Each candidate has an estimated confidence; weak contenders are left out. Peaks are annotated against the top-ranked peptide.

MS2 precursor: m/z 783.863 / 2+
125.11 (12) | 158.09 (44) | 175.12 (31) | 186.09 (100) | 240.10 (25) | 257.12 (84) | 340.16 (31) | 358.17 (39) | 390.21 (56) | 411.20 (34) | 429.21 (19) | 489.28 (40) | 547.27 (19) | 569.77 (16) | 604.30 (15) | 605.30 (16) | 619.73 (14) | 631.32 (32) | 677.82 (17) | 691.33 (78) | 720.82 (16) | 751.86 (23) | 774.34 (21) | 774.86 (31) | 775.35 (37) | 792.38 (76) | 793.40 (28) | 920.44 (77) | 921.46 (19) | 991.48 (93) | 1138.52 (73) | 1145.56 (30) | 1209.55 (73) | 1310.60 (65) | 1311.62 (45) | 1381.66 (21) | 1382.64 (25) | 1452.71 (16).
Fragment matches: 175.12 is y1 +R, 390.21 is y3 +SQ, 489.28 is y4 +V, 604.30 is y5 +D, 691.33 is y6 +S, 792.38 is y7 +T, 920.44 is y8 +Q, 991.48 is y9 +A, 1138.52 is y10 +M[+15.9949], 569.77 is y10++, 1209.55 is y11 +A, 1310.60 is y12 +T, 1381.66 is y13 +A, 186.09 is b2 +NA, 257.12 is b3 +A, 358.17 is b4 +T, 429.21 is b5 +A, 775.35 is b8 +M[+15.9949]AQ, 1145.56 is y11-CH4SO, 240.10 is b3-NH3, 340.16 is b4-H2O, 411.20 is b5-H2O, 158.09 is a2, 751.86 is precursor-CH4SO++, 774.86 is precursor-H2O++
Best hit: NAATAM[+15.9949]AQTSDVSQR 99%
PTMs: oxidation on M6
Elemental formula: C60H103N21O26S
Cleavages seen: 12 of 14
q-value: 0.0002
Measured neutral mass: 1565.711 Da

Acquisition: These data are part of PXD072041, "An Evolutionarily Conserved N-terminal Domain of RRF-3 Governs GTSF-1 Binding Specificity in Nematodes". The study's record names Caenorhabditis briggsae and Pristionchus pacificus. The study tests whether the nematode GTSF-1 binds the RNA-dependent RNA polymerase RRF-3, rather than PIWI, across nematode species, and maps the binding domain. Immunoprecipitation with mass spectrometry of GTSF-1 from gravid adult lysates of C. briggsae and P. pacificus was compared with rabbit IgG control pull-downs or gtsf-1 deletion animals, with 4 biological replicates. Sample details: material: whole animals (gravid adults); genotype: wild type; treatment: IgG control (rabbit IgG); time: adult; extract: immunoprecipitation. The protein sample was treated with trypsin for digestion. Recorded with HCD fragmentation (instrument: Q Exactive Plus).